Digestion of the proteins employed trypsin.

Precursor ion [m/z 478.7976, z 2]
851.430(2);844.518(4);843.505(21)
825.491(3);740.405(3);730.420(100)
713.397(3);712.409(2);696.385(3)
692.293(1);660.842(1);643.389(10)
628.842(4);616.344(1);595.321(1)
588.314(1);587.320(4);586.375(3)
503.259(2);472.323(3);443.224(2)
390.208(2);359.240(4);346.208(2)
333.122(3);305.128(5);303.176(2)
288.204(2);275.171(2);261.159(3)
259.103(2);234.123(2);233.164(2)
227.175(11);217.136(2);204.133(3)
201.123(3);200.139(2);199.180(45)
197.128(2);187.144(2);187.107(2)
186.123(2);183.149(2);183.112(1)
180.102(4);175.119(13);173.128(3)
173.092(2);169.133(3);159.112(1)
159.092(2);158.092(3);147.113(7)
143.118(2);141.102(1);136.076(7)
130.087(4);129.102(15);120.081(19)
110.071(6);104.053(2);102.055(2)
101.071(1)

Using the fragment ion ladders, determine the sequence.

Taking the precursor at m/z 478.7976 with its charge of 2+, we get a neutral mass of 955.581 Da.

y ions read from the C-terminal end; the starting point is water plus a proton (19.018):
y1 175.119: +156.101 = R
y2 288.204: +113.085 = L/I
y3 359.240: +71.036 = A
y4 472.323: +113.083 = L/I
y6 643.389: +171.066 = maybe G + N; order not shown
y7 730.420: +87.031 = S
y8 843.505: +113.085 = L/I
MH+ minus the last y ion: 113.08 = L/I

Sequence with mass gaps: LLS<171.066>LALR. L stands for leucine or isoleucine, which have the same mass.

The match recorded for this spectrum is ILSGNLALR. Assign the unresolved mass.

The gap of 171.066 is GN, calculated 171.064.
Total: 955.581 Da calculated, 955.581 Da from the precursor.

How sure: firm
Explained peaks:
y1-NH3 158.092
int LS-CO 173.128
y1 175.119
int LS-H2O 183.112
a2 199.180
int LS 201.123
b2 227.175
int SGN 259.103
y2 288.204
y3 359.240
y4 472.323
y6 643.389
y7-H2O 712.409
y7-NH3 713.397
y7 730.420
y8-H2O 825.491
y8 843.505